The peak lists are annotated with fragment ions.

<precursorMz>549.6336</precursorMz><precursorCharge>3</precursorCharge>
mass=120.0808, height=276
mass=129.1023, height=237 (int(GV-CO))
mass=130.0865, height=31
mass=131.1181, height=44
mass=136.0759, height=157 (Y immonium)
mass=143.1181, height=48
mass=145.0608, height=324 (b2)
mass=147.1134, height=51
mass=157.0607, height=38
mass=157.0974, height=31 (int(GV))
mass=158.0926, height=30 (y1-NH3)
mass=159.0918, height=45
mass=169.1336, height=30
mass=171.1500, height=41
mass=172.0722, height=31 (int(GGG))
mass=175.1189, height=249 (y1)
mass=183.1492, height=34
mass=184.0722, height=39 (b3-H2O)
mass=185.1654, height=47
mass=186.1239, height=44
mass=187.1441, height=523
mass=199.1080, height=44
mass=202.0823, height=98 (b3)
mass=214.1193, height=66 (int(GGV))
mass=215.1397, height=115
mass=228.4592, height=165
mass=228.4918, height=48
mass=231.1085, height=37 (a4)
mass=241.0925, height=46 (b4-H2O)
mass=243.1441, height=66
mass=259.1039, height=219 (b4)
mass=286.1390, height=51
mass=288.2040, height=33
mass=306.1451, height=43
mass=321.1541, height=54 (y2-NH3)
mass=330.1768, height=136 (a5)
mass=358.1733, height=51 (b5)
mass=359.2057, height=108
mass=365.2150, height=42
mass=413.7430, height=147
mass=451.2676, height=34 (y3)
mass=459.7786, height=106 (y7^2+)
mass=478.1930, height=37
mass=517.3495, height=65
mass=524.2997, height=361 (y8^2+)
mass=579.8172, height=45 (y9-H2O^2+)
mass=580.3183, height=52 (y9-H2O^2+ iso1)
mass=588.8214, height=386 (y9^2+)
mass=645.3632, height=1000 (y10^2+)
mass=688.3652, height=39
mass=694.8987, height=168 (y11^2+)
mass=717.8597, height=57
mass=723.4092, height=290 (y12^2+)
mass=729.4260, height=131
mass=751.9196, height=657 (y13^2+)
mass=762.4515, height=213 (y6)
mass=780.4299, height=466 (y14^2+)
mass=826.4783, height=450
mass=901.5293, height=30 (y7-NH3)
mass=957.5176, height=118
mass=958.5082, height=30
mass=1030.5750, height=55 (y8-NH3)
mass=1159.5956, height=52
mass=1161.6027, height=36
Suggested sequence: SGGGVLEERPLTLYR (confidence 99%)
Mods: none; Calculated mass: 1645.8788 Da; Matched intensity: 64%; Bond coverage: 11 of 14; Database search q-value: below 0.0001; From protein: ATPase family AAA domain-containing protein 5 (ATAD5, Q96QE3); Residues: 1406-1420; Taxon: Homo sapiens
Probably mixed in: TLGDTGFMPPDKITR (3+), giving b2 215.1397, y4 517.3495, y6 729.4260, y7 826.4783, y8 957.5176, y10 1161.6027

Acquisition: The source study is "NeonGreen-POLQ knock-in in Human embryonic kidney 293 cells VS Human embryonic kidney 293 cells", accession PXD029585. The sample was prepared from Homo sapiens. enzyme=trypsin. MS instrument: Orbitrap Exploris 480 | fragmentation: HCD.